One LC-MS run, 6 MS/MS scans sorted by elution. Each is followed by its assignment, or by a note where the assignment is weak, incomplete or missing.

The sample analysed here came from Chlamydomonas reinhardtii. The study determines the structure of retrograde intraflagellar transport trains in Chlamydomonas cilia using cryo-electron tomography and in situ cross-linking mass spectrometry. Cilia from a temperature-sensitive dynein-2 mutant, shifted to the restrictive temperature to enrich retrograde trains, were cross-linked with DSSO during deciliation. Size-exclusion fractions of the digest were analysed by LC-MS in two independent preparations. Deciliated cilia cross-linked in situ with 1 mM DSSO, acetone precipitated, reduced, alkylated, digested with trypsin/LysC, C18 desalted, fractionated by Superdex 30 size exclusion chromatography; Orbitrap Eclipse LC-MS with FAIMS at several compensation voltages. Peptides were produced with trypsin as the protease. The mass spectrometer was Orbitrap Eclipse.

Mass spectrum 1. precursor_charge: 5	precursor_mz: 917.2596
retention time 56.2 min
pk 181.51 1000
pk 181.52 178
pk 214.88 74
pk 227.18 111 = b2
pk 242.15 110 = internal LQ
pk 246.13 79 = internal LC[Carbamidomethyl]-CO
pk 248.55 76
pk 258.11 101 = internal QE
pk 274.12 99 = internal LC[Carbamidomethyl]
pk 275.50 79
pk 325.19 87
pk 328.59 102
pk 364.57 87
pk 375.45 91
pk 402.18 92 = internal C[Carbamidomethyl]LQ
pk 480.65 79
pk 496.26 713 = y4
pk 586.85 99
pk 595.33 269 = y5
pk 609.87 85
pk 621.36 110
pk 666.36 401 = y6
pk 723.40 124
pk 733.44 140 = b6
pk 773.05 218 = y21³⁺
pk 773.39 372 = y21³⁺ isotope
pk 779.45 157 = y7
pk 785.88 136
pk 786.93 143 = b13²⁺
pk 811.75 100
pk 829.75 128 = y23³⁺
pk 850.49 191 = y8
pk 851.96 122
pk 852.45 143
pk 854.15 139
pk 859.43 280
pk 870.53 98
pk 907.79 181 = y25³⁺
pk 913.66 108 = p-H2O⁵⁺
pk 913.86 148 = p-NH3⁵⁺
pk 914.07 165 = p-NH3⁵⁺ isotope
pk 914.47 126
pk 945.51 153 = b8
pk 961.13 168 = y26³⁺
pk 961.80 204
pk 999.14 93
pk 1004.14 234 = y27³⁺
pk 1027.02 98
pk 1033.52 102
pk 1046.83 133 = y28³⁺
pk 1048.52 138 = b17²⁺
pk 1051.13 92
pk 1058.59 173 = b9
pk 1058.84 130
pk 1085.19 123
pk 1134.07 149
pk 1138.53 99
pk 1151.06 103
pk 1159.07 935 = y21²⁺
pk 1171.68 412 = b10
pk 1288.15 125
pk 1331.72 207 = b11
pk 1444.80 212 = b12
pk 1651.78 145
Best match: LILQHQPDLLC[Carbamidomethyl]LQEC[Carbamidomethyl]FSGIPANDTLKGAYEFC[Carbamidomethyl]ALAVPSHR
Reliability: probable
Matched intensity: 58%
Bond coverage: 17 of 39

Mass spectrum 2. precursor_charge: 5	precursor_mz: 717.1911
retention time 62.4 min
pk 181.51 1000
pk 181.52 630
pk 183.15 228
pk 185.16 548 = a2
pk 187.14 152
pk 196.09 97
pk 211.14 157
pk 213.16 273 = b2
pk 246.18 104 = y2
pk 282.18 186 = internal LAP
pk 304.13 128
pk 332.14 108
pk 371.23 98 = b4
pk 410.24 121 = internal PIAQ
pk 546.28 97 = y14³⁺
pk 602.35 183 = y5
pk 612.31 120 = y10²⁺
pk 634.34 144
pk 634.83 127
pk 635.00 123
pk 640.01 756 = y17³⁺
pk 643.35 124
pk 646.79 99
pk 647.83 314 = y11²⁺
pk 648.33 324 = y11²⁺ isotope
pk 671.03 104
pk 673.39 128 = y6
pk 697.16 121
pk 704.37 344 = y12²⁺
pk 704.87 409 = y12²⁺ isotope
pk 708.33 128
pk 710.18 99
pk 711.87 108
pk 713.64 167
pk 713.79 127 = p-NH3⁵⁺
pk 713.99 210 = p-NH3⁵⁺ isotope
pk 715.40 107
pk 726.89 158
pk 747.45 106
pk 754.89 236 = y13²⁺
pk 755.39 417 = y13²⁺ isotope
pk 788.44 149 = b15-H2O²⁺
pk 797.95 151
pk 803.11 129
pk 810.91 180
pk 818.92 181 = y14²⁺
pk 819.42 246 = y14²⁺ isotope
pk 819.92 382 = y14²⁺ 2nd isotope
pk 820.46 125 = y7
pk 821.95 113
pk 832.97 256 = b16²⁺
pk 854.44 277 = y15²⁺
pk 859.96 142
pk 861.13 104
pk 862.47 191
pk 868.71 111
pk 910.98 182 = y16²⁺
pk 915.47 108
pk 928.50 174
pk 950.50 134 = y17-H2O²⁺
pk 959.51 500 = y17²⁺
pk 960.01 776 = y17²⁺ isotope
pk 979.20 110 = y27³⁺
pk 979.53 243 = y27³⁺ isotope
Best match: VIGTYLGVFVSKDTLAPIAQTLADKC[Carbamidomethyl]FAEVQVK
Reliability: probable
Matched intensity: 60%
Bond coverage: 15 of 32

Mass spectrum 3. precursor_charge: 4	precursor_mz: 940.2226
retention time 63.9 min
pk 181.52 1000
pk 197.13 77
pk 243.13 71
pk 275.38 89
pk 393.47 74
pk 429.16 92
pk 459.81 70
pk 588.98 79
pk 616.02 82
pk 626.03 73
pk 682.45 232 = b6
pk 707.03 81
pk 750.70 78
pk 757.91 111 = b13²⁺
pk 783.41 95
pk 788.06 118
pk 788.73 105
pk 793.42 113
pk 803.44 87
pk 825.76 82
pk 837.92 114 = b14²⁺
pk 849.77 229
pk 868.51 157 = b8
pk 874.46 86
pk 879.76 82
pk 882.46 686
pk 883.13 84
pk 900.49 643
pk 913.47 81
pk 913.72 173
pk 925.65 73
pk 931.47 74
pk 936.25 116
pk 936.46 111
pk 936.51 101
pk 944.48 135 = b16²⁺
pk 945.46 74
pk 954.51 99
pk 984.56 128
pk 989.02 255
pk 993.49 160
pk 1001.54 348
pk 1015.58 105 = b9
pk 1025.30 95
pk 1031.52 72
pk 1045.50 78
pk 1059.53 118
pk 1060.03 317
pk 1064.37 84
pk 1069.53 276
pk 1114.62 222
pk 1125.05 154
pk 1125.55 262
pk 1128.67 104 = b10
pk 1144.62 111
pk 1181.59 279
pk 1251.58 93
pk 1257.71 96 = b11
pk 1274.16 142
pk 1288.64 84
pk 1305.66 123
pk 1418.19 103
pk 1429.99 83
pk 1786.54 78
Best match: LLDKLVGEFLEEQC[Carbamidomethyl]VNPTFIC[Carbamidomethyl]DHPQLM[Oxidation]SPLAK
Reliability: probable
Matched intensity: 11%
Bond coverage: 8 of 31
Apparently also in the isolation window: M[Oxidation]RLDLSKPVLSAQFSPTDDMLLAVLTPNSVSQLR/4 at m/z 940.50, with y7 = 803.44, y8 = 900.49, y9 = 1001.54, y10 = 1114.62

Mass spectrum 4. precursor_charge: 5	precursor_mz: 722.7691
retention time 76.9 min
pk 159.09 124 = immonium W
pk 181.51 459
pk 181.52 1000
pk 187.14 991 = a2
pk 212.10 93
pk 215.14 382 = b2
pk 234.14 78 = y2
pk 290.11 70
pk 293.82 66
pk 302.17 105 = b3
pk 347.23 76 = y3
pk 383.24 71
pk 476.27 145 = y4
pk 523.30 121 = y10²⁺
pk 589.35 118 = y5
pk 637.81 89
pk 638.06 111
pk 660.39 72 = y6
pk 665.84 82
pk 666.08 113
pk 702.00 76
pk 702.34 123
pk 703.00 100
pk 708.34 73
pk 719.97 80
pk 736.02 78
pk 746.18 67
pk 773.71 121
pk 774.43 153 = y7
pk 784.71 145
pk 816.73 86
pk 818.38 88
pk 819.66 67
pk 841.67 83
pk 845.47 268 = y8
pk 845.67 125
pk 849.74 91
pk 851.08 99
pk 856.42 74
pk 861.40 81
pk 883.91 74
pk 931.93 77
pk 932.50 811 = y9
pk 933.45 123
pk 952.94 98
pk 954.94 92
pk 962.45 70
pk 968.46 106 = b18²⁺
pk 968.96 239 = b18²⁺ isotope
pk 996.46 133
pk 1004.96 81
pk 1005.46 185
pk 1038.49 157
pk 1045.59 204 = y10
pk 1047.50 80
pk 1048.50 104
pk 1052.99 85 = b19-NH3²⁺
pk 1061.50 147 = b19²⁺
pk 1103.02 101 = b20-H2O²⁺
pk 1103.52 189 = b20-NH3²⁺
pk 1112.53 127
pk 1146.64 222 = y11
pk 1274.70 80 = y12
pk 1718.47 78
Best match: TLSPGWHADVDTAREEVAWTLQTLSANALELSK
Reliability: probable
Matched intensity: 48%
Bond coverage: 15 of 32

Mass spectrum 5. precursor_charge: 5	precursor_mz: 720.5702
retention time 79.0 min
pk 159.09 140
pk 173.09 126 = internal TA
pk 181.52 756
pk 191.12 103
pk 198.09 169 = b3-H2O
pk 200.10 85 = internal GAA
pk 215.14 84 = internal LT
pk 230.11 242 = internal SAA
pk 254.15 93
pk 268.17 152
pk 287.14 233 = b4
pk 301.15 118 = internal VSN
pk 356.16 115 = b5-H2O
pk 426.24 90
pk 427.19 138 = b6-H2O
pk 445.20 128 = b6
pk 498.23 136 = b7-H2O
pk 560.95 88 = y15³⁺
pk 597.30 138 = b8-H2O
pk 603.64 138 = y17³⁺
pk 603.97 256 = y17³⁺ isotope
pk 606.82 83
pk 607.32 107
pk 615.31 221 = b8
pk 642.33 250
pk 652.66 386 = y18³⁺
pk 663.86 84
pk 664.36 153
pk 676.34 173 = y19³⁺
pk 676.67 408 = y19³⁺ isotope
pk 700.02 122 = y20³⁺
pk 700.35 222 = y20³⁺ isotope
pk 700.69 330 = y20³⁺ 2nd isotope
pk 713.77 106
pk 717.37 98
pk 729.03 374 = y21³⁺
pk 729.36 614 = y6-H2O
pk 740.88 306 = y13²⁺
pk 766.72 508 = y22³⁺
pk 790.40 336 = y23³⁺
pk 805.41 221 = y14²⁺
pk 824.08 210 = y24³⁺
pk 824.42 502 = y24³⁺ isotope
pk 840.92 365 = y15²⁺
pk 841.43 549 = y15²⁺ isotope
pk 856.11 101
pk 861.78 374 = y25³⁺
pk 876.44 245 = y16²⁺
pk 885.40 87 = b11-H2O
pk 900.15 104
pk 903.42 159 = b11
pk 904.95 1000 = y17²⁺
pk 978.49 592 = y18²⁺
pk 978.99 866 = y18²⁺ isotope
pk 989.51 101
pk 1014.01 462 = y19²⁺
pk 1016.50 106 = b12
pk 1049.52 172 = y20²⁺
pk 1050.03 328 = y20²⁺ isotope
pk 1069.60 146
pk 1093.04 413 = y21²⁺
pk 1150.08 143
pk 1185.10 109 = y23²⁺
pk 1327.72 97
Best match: GSAASAAVSNSLLTALSAAFGAAEGALHQQVEEGRTR
Reliability: probable
Matched intensity: 82%
Bond coverage: 17 of 36

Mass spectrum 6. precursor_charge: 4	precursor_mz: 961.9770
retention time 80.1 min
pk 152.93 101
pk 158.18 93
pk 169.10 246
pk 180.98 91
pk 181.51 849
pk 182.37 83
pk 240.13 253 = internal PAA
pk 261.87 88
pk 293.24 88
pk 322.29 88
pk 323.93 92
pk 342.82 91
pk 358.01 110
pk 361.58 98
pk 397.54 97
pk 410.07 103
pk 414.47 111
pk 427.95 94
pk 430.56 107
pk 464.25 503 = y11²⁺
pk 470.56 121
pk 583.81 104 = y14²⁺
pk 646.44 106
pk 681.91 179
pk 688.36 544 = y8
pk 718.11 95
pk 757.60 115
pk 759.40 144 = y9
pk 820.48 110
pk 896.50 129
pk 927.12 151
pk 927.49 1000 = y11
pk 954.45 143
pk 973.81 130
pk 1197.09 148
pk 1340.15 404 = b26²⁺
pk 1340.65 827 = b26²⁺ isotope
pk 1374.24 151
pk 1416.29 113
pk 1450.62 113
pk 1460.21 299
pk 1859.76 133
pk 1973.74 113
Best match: EAC[Carbamidomethyl]DGKGSLAEALEALATSLKEFTADPAAPAAPGTGTAGK
Reliability: possible